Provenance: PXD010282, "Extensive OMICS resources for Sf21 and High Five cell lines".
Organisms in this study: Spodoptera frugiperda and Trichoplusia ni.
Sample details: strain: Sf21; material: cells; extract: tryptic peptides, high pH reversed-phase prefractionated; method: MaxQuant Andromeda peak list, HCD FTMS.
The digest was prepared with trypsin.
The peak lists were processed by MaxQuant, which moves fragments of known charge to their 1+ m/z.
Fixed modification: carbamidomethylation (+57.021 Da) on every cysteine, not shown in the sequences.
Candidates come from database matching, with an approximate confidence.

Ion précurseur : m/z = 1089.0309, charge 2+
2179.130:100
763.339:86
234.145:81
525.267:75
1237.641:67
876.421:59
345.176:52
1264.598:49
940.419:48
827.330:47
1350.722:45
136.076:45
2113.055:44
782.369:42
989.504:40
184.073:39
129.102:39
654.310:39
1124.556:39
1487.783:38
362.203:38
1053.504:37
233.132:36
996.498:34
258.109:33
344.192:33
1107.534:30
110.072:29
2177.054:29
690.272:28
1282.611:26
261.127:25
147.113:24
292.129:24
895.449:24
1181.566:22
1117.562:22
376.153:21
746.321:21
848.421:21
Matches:
- M[Oxidation]LDENAHLIQTIQEYQSK [secure]
Chemical formula: C93H149N25O33S; Calculated mass: 2176.0470 Da; Precursor mass error: +0.1 ppm; Matched intensity: 86%; Backbone bonds with an ion: 14 of 17; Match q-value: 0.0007; Order not fixed by the main ion series: M1-L2, E4-A6
Peak identities: 147.113 = y_1 | 234.145 = y_2 | 362.203 = y_3 | 525.267 = y_4 | 654.310 = y_5 | 782.369 = y_6 | 895.449 = y_7 | 996.498 = y_8 | 1124.556 = y_9 | 1237.641 = y_10 | 1350.722 = y_11 | 1487.783 = y_12 | 261.127 = b_2 | 376.153 = b_3 | 690.272 = b_6 | 827.330 = b_7 | 940.419 = b_8 | 1053.504 = b_9 | 1181.566 = b_10 | 1282.611 = b_11 | 129.102 = y_1-H2O | 344.192 = y_3-H2O | 345.176 = y_3-NH3 | 1107.534 = y_9-NH3 | 763.339 = b_7-CH4SO | 876.421 = b_8-CH4SO | 989.504 = b_9-CH4SO | 1117.562 = b_10-CH4SO | 1264.598 = b_11-H2O | 233.132 = a_2 | 2177.054 = precursor | 258.109 = int. QE | 292.129 = int. YQ | 110.072 = H immonium | 136.076 = Y immonium